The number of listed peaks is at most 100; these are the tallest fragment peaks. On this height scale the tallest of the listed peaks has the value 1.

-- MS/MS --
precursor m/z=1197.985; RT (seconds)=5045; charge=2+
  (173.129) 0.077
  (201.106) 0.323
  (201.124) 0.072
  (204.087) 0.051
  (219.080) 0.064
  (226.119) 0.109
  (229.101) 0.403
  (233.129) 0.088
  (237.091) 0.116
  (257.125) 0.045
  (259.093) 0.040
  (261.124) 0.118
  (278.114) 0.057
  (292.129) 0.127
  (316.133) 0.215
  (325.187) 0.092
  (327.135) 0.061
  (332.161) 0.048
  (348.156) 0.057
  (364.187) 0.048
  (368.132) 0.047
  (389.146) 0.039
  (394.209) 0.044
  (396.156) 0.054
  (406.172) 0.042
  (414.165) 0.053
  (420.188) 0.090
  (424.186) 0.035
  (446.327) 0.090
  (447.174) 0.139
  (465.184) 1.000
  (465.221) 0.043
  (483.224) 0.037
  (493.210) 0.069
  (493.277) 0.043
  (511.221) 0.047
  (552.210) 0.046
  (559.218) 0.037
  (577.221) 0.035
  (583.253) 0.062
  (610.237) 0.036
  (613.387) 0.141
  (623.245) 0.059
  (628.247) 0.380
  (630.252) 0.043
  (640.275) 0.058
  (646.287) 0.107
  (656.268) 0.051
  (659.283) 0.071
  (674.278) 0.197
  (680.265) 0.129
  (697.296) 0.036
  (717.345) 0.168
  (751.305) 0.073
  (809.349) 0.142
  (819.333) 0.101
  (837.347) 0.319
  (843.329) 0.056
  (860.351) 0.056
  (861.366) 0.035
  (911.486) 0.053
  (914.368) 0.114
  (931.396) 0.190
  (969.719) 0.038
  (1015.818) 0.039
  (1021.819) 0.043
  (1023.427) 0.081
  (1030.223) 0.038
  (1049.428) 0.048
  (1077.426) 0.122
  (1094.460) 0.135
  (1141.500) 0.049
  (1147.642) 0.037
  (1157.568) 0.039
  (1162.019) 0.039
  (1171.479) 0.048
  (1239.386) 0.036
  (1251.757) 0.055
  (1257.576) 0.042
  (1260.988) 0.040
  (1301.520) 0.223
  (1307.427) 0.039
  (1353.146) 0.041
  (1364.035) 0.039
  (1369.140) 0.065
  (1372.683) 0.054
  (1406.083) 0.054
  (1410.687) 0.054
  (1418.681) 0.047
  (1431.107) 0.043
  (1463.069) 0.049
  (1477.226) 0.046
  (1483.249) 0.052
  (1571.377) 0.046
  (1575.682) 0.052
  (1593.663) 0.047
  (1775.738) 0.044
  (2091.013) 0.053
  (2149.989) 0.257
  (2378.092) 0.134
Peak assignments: 237.091 y2+; 368.132 y3+; 465.184 y4+; 628.247 y5+; 1301.520 y10+; 292.129 b2+; 420.188 b3+; 583.253 b4+; 697.296 b5+; 860.351 b6+; 931.396 b7+; 1094.460 b8+; 219.080 y2-H2O+; 447.174 y4-H2O+; 610.237 y5-H2O+; 680.265 b5-NH3+; 843.329 b6-NH3+; 914.368 b7-NH3+; 1077.426 b8-NH3+; 316.133 internal-PMS; 332.161 internal-AYP; 348.156 internal-PYS; 396.156 internal-YSY-H2O; 406.172 internal-QYN; 414.165 internal-YSY; 424.186 internal-YPY; 511.221 internal-YPYS; 674.278 internal-PYSYY; 837.347 internal-PYSYYY
Top hit: YQQYNYAYPYSYYYPMSM
Estimated confidence: 99%
Not ruled out: none close
Molecular formula: C115H143N21O32S2; Cleavages seen: 11 of 17; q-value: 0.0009; Source protein: Leukocyte receptor cluster member 8 (LENG8, Q96PV6); Position in protein: 90-107; Protein's organism: Homo sapiens; Order not shown by the fragments: Y1-Q2, P9-Y13, S17-M18

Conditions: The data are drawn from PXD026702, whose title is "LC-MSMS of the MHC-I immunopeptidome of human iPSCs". Taxonomy: Homo sapiens. Keep in mind that nobody digested this sample with a protease before measuring it. Acquisition was done on Q Exactive HF.